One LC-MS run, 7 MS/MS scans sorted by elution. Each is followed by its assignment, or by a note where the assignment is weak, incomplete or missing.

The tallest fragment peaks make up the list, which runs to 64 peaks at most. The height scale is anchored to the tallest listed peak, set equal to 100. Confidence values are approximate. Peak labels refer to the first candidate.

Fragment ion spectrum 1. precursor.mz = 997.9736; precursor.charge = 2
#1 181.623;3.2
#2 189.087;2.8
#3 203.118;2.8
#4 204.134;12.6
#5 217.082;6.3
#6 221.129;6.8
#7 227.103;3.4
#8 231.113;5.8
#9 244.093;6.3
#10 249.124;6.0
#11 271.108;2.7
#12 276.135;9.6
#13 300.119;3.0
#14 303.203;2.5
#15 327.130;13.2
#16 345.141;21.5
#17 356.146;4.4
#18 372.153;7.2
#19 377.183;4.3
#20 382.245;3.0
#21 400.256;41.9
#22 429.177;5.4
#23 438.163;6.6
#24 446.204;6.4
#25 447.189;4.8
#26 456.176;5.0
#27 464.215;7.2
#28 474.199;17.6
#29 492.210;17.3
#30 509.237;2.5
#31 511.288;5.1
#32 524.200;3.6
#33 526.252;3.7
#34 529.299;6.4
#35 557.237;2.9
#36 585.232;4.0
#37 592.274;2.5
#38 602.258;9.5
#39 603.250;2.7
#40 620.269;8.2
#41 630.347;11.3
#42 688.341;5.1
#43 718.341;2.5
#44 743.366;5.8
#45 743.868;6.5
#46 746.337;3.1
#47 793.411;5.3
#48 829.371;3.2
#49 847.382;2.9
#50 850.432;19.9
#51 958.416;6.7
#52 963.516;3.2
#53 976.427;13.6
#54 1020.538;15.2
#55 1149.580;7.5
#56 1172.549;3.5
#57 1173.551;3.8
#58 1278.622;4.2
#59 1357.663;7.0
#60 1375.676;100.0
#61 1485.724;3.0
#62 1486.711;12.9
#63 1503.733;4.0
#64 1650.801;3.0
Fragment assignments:
204.134 → y2 +GK
303.203 → y3 +V
400.256 → y4 +P
529.299 → y5 +E
630.347 → y6 +T
793.411 → y7 +Y
850.432 → y8 +G
963.516 → y9 +L
1020.538 → y10 +G
1149.580 → y11 +E
1278.622 → y12 +E
1375.676 → y13 +P
688.341 → y13^2+
1503.733 → y14 +Q
1650.801 → y15 +F
244.093 → b3 +GAD
345.141 → b4 +T
492.210 → b5 +F
620.269 → b6 +Q
382.245 → y4-H2O
511.288 → y5-H2O
1357.663 → y13-H2O
1485.724 → y14-H2O
1486.711 → y14-NH3
743.366 → y14-H2O^2+
327.130 → b4-H2O
474.199 → b5-H2O
602.258 → b6-H2O
464.215 → a5
592.274 → a6
189.087 → int(DT-CO)
217.082 → int(DT)
221.129 → int(TF-CO)
227.103 → int(PE)
231.113 → int(TF-H2O)
249.124 → int(TF)
276.135 → int(FQ)
356.146 → int(PEE)
377.183 → int(TFQ)
526.252 → int(PEEGL)
743.868 → y14-H2O^2+ isotope
Interpretation: GADTFQPEEGLGYTEPVGK
Match probability: 99%

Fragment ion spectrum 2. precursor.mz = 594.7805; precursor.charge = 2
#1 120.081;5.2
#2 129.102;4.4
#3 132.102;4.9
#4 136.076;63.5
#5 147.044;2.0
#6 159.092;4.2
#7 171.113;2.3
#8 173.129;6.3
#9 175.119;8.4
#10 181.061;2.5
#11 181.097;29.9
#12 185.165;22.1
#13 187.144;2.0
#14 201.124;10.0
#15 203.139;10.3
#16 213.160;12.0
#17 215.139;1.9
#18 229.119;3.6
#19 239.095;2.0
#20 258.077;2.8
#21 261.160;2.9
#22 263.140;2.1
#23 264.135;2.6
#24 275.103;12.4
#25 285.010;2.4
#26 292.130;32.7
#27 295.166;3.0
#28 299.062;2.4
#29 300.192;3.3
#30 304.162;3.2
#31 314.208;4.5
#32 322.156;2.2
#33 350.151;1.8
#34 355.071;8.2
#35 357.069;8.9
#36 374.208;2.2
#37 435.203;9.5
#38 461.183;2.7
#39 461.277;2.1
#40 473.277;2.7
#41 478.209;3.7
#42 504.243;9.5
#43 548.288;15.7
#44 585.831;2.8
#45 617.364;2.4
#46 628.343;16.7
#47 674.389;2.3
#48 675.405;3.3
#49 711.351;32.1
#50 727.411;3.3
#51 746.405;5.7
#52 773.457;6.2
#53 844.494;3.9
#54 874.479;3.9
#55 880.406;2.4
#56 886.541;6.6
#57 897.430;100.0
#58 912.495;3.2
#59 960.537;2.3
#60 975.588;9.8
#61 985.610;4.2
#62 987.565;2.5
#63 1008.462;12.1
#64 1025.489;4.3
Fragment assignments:
175.119 → y1 +R
304.162 → y2 +E
435.203 → y3 +M
548.288 → y4 +L
711.351 → y5 +Y
897.430 → y6 +W
1025.489 → y7 +Q
292.130 → b2 +YQ
478.209 → b3 +W
880.406 → y6-NH3
1008.462 → y7-NH3
504.243 → y7-H2O^2+
275.103 → b2-NH3
461.183 → b3-NH3
264.135 → a2
322.156 → int(WY-CO)
350.151 → int(WY)
136.076 → Y immonium
159.092 → W immonium
Interpretation: YQWYLMER
Match probability: 99%

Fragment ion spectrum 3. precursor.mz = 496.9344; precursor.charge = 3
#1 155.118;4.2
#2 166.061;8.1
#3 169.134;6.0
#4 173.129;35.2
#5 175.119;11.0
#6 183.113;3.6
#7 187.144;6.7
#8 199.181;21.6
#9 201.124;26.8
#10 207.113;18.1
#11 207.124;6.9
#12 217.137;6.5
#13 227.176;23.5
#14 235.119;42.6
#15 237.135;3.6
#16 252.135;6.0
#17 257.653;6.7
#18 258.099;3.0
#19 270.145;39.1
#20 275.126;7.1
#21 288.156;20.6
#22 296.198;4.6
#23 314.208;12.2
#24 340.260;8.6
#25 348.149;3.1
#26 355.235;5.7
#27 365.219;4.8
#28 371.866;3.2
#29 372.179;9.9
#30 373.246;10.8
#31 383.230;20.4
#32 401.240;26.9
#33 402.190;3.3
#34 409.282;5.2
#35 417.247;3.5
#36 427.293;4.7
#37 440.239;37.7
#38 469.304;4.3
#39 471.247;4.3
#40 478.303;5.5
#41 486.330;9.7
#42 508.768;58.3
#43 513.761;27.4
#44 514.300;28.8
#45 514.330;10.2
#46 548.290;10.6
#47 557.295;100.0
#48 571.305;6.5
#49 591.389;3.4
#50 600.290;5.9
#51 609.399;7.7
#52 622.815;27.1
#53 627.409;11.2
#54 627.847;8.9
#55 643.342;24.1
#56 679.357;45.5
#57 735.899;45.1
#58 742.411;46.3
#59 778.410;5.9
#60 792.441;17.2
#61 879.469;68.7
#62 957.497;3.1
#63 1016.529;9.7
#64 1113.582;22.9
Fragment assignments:
571.305 → y10^2+
627.847 → y11^2+ +L
207.113 → a2
Interpretation: SFLSGLHEFPLNK
Match probability: 60%
Likely co-fragmented peptide: LSSLIILMPHHVEPLER [z=4] - y1 175.119, b2 201.124, b3 288.156, b4 401.240, y3 417.247, y4 514.300, b6 627.409, y5 643.342, y6 742.411, y7 879.469, y8 1016.529, y9 1113.582

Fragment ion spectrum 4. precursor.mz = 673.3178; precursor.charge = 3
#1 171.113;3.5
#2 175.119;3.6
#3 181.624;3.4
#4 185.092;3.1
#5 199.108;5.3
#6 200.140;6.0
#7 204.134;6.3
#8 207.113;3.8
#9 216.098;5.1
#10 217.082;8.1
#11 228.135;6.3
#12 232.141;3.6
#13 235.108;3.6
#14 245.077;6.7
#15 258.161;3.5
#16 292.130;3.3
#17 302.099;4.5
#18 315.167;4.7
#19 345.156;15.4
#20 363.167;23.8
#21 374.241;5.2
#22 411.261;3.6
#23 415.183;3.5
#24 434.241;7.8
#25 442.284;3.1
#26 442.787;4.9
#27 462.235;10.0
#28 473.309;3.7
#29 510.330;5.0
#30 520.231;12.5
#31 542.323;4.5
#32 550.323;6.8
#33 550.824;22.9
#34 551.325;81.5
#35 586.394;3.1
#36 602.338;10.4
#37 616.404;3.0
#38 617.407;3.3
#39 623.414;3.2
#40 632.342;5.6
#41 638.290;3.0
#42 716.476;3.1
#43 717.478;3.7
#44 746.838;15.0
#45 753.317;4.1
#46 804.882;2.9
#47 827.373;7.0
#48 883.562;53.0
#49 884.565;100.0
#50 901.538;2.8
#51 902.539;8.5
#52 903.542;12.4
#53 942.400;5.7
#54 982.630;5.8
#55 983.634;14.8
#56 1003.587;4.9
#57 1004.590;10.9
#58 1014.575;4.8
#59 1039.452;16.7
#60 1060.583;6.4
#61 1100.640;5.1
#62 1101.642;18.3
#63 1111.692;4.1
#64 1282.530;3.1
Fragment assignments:
175.119 → y1 +R
827.373 → y6
942.400 → y7 +D
1039.452 → y8 +P
520.231 → y8^2+
292.130 → b2 +YQ
632.342 → b5 +LNL
Interpretation: YQLNLPSYPDTEC(+57.02)VYR
Match probability: 90%
Likely co-fragmented peptide: FSQVPSILVLNK [z=2] - b2 235.108, b3 363.167, y3 374.241, b4 462.235, y4 473.309, y5 586.394, y8 883.562, y9 982.630

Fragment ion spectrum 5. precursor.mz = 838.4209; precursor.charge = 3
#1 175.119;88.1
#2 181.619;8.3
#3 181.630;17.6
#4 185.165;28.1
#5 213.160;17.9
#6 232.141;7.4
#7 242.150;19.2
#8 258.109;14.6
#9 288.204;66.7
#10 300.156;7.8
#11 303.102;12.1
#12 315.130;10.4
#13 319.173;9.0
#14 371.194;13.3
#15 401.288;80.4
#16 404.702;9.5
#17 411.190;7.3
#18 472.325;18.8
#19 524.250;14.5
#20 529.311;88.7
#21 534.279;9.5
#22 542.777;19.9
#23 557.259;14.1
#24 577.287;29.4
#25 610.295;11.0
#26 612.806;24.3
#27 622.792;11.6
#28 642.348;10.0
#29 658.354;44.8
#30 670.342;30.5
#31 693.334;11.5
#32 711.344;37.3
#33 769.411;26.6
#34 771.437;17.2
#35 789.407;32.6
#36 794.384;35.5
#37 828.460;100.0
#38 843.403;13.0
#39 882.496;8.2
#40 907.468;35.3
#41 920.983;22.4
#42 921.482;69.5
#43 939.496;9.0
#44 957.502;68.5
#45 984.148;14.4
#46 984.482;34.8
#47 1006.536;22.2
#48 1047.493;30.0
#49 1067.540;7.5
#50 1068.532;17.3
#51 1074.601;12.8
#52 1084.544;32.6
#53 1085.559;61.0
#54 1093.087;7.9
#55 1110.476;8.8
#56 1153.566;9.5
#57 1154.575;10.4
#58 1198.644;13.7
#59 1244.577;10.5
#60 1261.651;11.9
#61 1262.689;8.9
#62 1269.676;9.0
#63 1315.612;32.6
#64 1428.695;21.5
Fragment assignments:
175.119 → y1 +R
232.141 → y2 +G
319.173 → y3 +S
529.311 → y5 +PL
658.354 → y6 +E
771.437 → y7 +I
828.460 → y8 +G
957.502 → y9 +E
1085.559 → y10 +Q
1198.644 → y11 +L
1269.676 → y12 +A
610.295 → b7
711.344 → b8 +T
921.482 → b10 +PL
1084.544 → b11 +Y
1244.577 → b12 +C(+57.02)
1315.612 → b13 +A
1428.695 → b14 +L
939.496 → y9-H2O
1067.540 → y10-H2O
1068.532 → y10-NH3
534.279 → y10-H2O^2+
693.334 → b8-H2O
242.150 → int(LQ)
258.109 → int(QE)
300.156 → int(EGI)
315.130 → int(QEG)
371.194 → int(LQE)
Interpretation: APQGGAQTPLYC(+57.02)ALQEGIEPLSGR
Match probability: 98%

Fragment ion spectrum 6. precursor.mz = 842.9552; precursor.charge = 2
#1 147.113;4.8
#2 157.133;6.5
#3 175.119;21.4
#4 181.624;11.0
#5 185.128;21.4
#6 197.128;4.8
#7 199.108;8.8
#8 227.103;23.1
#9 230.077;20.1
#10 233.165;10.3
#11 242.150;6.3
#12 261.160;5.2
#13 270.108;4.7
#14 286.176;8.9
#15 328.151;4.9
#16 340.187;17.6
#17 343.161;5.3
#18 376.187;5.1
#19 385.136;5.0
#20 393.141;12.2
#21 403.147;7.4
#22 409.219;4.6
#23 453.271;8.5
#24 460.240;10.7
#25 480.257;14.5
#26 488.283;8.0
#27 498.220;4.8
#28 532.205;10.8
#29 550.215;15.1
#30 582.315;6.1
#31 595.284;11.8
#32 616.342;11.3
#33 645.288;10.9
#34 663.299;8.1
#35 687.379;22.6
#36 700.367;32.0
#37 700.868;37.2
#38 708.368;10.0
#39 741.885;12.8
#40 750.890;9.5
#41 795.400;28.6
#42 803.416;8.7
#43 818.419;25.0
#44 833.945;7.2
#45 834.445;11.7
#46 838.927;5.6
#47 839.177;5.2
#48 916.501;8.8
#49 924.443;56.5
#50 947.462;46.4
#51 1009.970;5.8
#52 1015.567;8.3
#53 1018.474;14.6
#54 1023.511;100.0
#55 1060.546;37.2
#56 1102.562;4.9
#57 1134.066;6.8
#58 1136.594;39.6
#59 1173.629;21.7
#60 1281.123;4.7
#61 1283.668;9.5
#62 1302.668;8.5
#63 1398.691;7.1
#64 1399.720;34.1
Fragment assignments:
175.119 → y1 +R
488.283 → y4 +ALE
616.342 → y5 +Q
687.379 → y6 +A
818.419 → y7 +M
947.462 → y8 +E
1060.546 → y9 +L
1173.629 → y10 +L
1302.668 → y11 +E
1399.720 → y12 +P
700.367 → y12^2+
750.890 → y13^2+ +T
185.128 → b2 +LA
286.176 → b3 +T
741.885 → y13-H2O^2+
157.133 → a2
833.945 → prec-H2O^2+
834.445 → prec-NH3^2+
328.151 → int(TPE)
340.187 → int(PEL)
453.271 → int(PELL)
582.315 → int(PELLE)
700.868 → y12^2+ isotope
Interpretation: LATPELLEMAQALER
Match probability: 99%

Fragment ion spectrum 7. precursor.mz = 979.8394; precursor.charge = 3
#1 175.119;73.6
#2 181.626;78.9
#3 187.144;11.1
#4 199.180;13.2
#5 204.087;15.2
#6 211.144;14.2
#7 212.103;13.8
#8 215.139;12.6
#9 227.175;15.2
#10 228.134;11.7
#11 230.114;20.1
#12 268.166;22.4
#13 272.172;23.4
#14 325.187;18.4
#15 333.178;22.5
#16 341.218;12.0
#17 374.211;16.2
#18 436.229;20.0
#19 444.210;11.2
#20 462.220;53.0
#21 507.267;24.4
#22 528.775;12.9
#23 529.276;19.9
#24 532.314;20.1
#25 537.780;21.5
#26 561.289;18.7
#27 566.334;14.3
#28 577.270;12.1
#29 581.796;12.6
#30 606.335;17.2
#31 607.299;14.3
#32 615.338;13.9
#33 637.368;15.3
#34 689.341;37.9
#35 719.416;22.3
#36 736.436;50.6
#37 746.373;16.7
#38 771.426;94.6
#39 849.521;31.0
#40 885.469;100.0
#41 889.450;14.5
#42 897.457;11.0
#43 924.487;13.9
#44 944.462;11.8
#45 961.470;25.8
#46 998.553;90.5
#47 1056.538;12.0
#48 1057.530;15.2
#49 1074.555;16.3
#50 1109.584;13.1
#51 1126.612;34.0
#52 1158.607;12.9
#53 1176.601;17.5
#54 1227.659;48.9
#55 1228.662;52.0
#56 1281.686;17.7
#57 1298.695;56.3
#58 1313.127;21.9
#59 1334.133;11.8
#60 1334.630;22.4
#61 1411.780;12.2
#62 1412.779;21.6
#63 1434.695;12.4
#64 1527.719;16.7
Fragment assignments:
333.178 → y3 +GEK
462.220 → y4 +E
561.289 → y5 +V
771.426 → y7 +PL
885.469 → y8 +N
998.553 → y9 +L
1126.612 → y10 +Q
1227.659 → y11 +T
1298.695 → y12 +A
1411.780 → y13 +L
227.175 → b2 +LL
374.211 → b3 +M(+15.99)
746.373 → b7
961.470 → b9 +NT
1074.555 → b10 +L
444.210 → y4-H2O
1109.584 → y10-NH3
1056.538 → b10-H2O
1057.530 → b10-NH3
199.180 → a2
187.144 → int(TL-CO)
211.144 → int(PL)
212.103 → int(NP)
215.139 → int(TL)
228.134 → int(LN)
230.114 → int(TQ)
325.187 → int(LNP)
1228.662 → y11 isotope
Interpretation: LLM(+15.99)SDGLNTLSSFMLATQLNPLVEGEK
Match probability: 99%

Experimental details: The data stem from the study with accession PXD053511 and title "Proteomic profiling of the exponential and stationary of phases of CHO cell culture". Sample organism: Cricetulus griseus. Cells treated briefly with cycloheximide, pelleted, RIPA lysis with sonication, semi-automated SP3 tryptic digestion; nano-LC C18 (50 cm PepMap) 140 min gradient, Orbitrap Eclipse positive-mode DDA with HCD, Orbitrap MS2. Recorded for this sample: strain: CHO-K1GS (non-antibody producing); material: cell pellet; medium: CD FortiCHO with 4 mM L-glutamine; treatment: cycloheximide before harvest; dose: 100 µg/ml for 5 min; time: 96 h (exponential phase). The protease used was trypsin. Precursors were fragmented using HCD; instrument: Orbitrap Eclipse.